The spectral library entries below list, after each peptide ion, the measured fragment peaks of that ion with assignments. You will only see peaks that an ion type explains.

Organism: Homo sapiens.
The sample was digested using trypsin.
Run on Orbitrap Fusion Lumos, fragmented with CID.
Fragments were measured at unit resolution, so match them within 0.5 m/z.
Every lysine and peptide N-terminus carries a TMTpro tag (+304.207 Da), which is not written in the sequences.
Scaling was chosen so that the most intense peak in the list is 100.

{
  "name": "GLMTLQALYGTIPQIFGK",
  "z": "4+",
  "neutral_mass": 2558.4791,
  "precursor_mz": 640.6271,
  "peaks": [[328.22, 13, "y3++"], [451.39, 17, "y1"], [497.48, 68, "y6++"], [508.46, 60, "y2"], [509.46, 12, "y2 isotope"], [510.32, 100, "b7++"], [553.90, 10, "y7++"], [567.02, 75, "b8++"], [604.58, 14, "y8++"], [606.41, 4, "b3"], [633.02, 41, "y9++"], [648.60, 21, "b9++"], [655.44, 32, "y3"], [656.50, 8, "y3 isotope"], [677.13, 20, "b10++"], [707.44, 5, "b4"], [714.70, 64, "y10++"], [727.62, 15, "b11++"], [771.14, 15, "y11++"], [783.91, 9, "b12++"], [806.64, 5, "y12++"], [820.48, 4, "b5"], [887.76, 13, "b14-H2O++"], [953.29, 20, "b15++"], [993.58, 4, "y6"], [1019.59, 4, "b7"]]
}
Confidence: confident

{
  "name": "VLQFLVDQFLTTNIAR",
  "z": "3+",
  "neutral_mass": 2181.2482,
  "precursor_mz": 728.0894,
  "peaks": [[473.33, 31, "y4"], [574.36, 30, "y5"], [645.42, 26, "b3"], [675.44, 52, "y6"], [676.41, 12, "y6 isotope"], [696.02, 12, "y12++"], [697.90, 80, "b9++"], [754.67, 40, "b10++"], [788.47, 42, "y7"], [789.48, 15, "y7 isotope"], [792.51, 18, "b4"], [846.65, 55, "b12-H2O++"], [905.56, 15, "b5"], [935.55, 16, "y8"], [969.29, 100, "b14++"], [1004.77, 52, "b15++ or b6"]]
}
Confidence: confident